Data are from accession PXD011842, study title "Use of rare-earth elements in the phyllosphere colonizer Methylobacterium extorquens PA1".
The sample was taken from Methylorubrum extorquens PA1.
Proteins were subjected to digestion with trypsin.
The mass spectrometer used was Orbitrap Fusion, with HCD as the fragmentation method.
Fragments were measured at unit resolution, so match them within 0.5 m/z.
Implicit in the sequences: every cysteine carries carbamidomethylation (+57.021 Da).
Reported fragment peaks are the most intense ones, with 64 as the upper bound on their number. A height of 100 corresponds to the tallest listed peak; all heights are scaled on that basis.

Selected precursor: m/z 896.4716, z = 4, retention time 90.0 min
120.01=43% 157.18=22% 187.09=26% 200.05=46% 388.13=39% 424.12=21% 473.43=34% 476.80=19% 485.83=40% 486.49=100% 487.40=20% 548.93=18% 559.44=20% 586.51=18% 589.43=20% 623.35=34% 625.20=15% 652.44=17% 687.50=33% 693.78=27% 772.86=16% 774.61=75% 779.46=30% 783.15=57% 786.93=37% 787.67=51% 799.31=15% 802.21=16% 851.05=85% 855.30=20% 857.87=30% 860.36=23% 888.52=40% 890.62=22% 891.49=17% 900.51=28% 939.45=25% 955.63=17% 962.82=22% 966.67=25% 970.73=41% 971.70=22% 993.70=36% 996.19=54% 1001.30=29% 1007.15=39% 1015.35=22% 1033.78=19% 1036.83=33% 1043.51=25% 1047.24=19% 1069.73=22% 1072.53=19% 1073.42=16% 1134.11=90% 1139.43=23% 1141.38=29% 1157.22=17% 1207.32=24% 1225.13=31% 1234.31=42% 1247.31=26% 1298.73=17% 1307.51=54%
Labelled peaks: y4 473.43; y5 586.51; y6 687.50; y7 774.61; y7++ 388.13; y9 970.73; y10++ 559.44; y18++ 993.70; y19++ 1043.51; y21++ 1157.22; y25+++ 900.51; b13++ 693.78; b24++ 1307.51; y1-H2O or a2 157.18; immonium F 120.01; y9 M+1 971.70
Ranking:
- AIWDITGKGNDVDIVFEHPGEATFPVSTLVAKR (0.90)
PTMs: none
Calculated mass: 3581.8518 Da
Precursor mass error: +1.5 ppm
Intensity explained: 26%
Cleavages seen: 11 of 32
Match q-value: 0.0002
Source protein: Alcohol dehydrogenase (adhA, Q49134)
Location: 292-324
Protein's organism: Methylorubrum extorquens